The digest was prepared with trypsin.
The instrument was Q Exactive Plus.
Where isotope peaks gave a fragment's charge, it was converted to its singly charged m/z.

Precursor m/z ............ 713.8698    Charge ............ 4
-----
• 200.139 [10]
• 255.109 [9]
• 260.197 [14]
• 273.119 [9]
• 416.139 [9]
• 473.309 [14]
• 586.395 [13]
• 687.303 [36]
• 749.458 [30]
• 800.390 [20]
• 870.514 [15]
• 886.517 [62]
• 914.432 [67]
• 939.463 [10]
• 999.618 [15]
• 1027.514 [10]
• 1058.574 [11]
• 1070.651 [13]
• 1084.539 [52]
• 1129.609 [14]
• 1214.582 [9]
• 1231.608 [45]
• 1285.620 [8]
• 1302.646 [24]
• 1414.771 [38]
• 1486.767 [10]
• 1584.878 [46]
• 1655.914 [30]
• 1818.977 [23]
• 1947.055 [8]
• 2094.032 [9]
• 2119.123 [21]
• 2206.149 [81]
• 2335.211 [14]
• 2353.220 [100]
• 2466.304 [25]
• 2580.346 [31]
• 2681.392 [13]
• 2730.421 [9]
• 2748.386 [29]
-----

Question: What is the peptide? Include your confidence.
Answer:
1. NGTNLFSGDKYAGLSEQALHYIGGVIK	99%

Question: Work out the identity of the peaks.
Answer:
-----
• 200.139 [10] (?)
• 255.109 [9] (b3-H2O+)
• 260.197 [14] (y2+)
• 273.119 [9] (b3+)
• 416.139 [9] (?)
• 473.309 [14] (y5+)
• 586.395 [13] (y6+)
• 687.303 [36] (?)
• 749.458 [30] (y7+)
• 800.390 [20] (?)
• 870.514 [15] (?)
• 886.517 [62] (y8+)
• 914.432 [67] (?)
• 939.463 [10] (?)
• 999.618 [15] (?)
• 1027.514 [10] (?)
• 1058.574 [11] (?)
• 1070.651 [13] (?)
• 1084.539 [52] (?)
• 1129.609 [14] (?)
• 1214.582 [9] (?)
• 1231.608 [45] (?)
• 1285.620 [8] (?)
• 1302.646 [24] (?)
• 1414.771 [38] (y13+)
• 1486.767 [10] (?)
• 1584.878 [46] (y15+)
• 1655.914 [30] (y16+)
• 1818.977 [23] (y17+)
• 1947.055 [8] (?)
• 2094.032 [9] (?)
• 2119.123 [21] (y20+)
• 2206.149 [81] (y21+)
• 2335.211 [14] (y22-H2O+)
• 2353.220 [100] (y22+)
• 2466.304 [25] (y23+)
• 2580.346 [31] (y24+)
• 2681.392 [13] (y25+)
• 2730.421 [9] (?)
• 2748.386 [29] (?)
-----

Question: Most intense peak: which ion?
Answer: m/z 2353.220 is due to y22+, that is, the last 22 residues (FSGDKYAGLSEQALHYIGGVIK), charge 1+.